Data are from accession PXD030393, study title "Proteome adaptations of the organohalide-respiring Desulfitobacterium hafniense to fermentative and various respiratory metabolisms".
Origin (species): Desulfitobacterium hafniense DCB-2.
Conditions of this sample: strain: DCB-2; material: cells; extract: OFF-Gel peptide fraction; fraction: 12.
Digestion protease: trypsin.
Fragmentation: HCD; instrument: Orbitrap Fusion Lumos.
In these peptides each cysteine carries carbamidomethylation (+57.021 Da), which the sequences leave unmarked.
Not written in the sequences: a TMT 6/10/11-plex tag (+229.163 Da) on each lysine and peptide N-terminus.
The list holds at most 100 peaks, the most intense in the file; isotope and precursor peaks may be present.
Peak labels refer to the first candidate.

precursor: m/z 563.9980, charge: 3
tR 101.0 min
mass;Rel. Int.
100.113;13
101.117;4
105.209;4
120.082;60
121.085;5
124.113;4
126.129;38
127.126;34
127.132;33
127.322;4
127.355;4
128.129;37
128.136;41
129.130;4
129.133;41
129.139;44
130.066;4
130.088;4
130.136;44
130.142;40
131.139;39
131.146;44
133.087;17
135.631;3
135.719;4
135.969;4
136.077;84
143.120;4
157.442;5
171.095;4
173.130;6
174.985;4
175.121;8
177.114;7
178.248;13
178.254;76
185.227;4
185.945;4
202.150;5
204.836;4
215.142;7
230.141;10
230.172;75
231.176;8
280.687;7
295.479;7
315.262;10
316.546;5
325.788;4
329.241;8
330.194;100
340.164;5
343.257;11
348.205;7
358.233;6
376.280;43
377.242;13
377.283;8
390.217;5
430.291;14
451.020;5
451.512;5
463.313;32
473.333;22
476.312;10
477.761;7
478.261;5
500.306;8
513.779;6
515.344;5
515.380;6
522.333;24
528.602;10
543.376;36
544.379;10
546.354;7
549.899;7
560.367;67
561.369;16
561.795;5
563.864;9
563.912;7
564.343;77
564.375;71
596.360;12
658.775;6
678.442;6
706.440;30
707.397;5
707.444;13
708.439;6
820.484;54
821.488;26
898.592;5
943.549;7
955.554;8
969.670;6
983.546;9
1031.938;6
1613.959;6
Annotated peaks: 136.077 = imm. Y, 230.172 = tag ion, 560.367 = y3, 120.082 = imm. F, 820.484 = b5, 129.139 = reporter, 130.136 = reporter, 131.146 = reporter, 376.280 = y1, 128.136 = reporter, 129.133 = reporter, 130.142 = reporter, 131.139 = reporter, 126.129 = reporter, 128.129 = reporter, 543.376 = b3, 127.126 = reporter, 127.132 = reporter, 463.313 = y2, 706.440 = b4, 821.488 = b5 isotope, 561.369 = y3 isotope, 430.291 = b2, 707.444 = b4 isotope, 544.379 = b3 isotope, 983.546 = b6, 329.241 = b1, 377.283 = y1 isotope, 955.554 = a6, 231.176 = tag ion isotope, 280.687 = y3++, 215.142 = int. TL, 515.380 = a3, 678.442 = a4, 121.085 = imm. F isotope, 129.130 = reporter
First choice: VTLYNYFPSK, 99%
Modifications: only the fixed ones; Elemental formula: C76[13C]8H126N14[15N]2O20; Calculated mass: 1688.9543 Da; Matched intensity: 59%; Bond coverage: 9 of 9; Protein match: Transcriptional regulator, TetR family (Dhaf_0907, B8FY83); Location: 51-60; Residues whose order the peaks leave open: none